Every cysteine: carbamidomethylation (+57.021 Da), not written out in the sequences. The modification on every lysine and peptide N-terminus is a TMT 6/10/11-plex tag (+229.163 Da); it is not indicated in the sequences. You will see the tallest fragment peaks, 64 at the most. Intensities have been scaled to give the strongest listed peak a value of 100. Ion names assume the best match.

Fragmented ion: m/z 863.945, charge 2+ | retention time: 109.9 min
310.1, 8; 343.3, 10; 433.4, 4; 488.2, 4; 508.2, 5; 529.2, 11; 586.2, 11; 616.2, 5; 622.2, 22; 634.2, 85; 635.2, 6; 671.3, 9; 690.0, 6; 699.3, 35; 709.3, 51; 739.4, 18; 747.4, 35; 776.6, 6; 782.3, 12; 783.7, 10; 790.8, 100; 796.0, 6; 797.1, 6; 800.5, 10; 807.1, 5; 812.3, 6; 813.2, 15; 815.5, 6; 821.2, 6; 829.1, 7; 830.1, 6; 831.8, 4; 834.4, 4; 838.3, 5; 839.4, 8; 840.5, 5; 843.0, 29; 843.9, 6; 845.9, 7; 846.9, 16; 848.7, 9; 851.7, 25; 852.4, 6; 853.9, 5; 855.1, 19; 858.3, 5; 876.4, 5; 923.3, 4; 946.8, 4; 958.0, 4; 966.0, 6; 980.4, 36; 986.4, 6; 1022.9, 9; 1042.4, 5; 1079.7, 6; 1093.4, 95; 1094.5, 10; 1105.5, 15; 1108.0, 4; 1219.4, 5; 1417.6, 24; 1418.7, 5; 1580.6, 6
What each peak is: y2 (310.1), y5 (634.2), y6 (747.4), y9 (1105.5), y10 (1219.4), b2 (508.2), b3 (622.2), b6 (980.4), b7 (1093.4), b10 (1417.6), b11 (1580.6), y5-H2O (616.2), a5 (838.3), p-H2O++ (855.1), y5 iso1 (635.2), b7 iso1 (1094.5), b10 iso1 (1418.7)
Assignment: FMNPFNLPNLYQ
Probability: 0.99
Competing matches: none found
Chemical formula: C79[13C]4H120N17[15N]O20S; Calculated mass: 1725.8752 Da; Explained intensity: 42%; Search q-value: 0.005; Source protein: Stress-induced-phosphoprotein 1 (Stip1, Q60864); Location: 124-135; Neutral mass: 1725.875 Da; Stretches of unproven order: F1-M2, P4-N6, P8-L10

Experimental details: The sample is from Mus musculus. The enzyme used for digestion was trypsin. Fragmentation mode: CID. Expect fragment mass errors of up to 0.5 m/z.